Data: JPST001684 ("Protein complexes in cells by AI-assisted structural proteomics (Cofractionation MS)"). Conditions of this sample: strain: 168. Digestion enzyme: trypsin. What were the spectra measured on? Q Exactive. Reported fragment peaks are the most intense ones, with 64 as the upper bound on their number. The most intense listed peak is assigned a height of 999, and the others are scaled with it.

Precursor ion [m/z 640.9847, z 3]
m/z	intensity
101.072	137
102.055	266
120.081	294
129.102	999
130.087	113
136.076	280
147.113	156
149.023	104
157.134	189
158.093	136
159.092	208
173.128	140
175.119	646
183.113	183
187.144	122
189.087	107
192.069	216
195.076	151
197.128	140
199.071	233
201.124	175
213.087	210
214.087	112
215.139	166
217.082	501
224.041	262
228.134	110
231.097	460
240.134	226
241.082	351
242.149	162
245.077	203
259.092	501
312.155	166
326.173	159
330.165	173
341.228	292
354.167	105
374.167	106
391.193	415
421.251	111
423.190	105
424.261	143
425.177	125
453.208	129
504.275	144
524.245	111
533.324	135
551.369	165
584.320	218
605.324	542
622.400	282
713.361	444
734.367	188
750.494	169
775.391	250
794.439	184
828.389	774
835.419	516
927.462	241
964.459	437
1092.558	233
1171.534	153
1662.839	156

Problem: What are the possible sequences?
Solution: {"EEISELQKETETLSER": 0.99}

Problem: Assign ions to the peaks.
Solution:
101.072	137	imm(Q)
102.055	266	a_1
120.081	294	?
129.102	999	?
130.087	113	?
136.076	280	?
147.113	156	?
149.023	104	?
157.134	189	?
158.093	136	y_1-NH3
159.092	208	?
173.128	140	?
175.119	646	y_1
183.113	183	?
187.144	122	?
189.087	107	?
192.069	216	?
195.076	151	?
197.128	140	?
199.071	233	?
201.124	175	?
213.087	210	?
214.087	112	?
215.139	166	?
217.082	501	?
224.041	262	?
228.134	110	?
231.097	460	a_2
240.134	226	?
241.082	351	b_2-H2O
242.149	162	?
245.077	203	?
259.092	501	b_2
312.155	166	internal EIS-H2O
326.173	159	?
330.165	173	internal EIS
341.228	292	?
354.167	105	b_3-H2O
374.167	106	y_3-NH3
391.193	415	y_3
421.251	111	?
423.190	105	?
424.261	143	?
425.177	125	?
453.208	129	?
504.275	144	y_4
524.245	111	?
533.324	135	?
551.369	165	?
584.320	218	?
605.324	542	y_5
622.400	282	?
713.361	444	?
734.367	188	y_6
750.494	169	?
775.391	250	y_13++
794.439	184	?
828.389	774	?
835.419	516	y_7
927.462	241	?
964.459	437	y_8
1092.558	233	y_9
1171.534	153	?
1662.839	156	y_14